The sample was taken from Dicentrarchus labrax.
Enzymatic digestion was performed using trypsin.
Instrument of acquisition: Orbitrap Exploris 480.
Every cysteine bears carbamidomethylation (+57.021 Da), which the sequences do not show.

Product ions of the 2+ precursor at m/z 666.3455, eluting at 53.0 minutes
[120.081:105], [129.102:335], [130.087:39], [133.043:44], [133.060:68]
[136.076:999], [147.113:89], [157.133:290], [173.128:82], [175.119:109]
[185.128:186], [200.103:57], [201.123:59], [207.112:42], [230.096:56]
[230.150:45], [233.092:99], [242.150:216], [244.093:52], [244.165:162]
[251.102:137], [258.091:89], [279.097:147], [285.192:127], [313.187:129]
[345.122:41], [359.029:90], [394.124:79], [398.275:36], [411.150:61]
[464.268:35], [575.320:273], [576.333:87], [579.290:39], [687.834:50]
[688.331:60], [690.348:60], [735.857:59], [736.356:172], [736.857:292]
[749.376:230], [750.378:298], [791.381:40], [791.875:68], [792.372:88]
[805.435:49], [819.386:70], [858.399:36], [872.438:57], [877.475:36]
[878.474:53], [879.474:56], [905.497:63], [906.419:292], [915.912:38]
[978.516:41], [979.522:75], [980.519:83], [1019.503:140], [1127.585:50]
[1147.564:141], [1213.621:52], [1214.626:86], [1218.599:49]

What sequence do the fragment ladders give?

The neutral mass is 1330.676 Da for the 2+ precursor at m/z 666.3455.

y ions in order from the C-terminus, measured from water plus a proton (19.018):
y1 147.113: +128.095 = K
y2 244.165: +97.052 = P
y(n) 575.320: +331.155 = residues not identified by this step
y(n) 690.348: +115.028 = D
y(n) 819.386: +129.038 = E
y(n) 906.419: +87.033 = S
y(n) 1019.503: +113.084 = L/I
y(n) 1147.564: +128.061 = a gap that could be Q, or A + G
y(n) 1218.599: +71.035 = A
How far from the last y ion to MH+? 113.08 = L/I

Beginning at a proton (1.007), read the b ions from the N-terminus:
b2 185.128: +184.121 = a gap that could be A + L/I
b3 242.150: +57.022 = G
b4 313.187: +71.037 = A

Putting the steps together: LAGALSED(331.155 Da)PK. This is not a full sequence. Mass does not tell L from I, so L stands for either.

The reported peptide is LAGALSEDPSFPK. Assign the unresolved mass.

The gap of 331.155 is PSF, calculated 331.153.
The whole peptide comes to 1330.677 Da, against 1330.676 measured.

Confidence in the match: very strong
Marked peaks: imm. F at 120.081, y1-H2O at 129.102, y1-NH3 at 130.087, y1 at 147.113, a2 at 157.133, b2 at 185.128, AGA internal at 200.103, b3 at 242.150, y2 at 244.165, a4 at 285.192, b4 at 313.187, y5 at 575.320, y6 at 690.348, y7 at 819.386, y8 at 906.419, y9 at 1019.503, y11 at 1147.564, y12 at 1218.599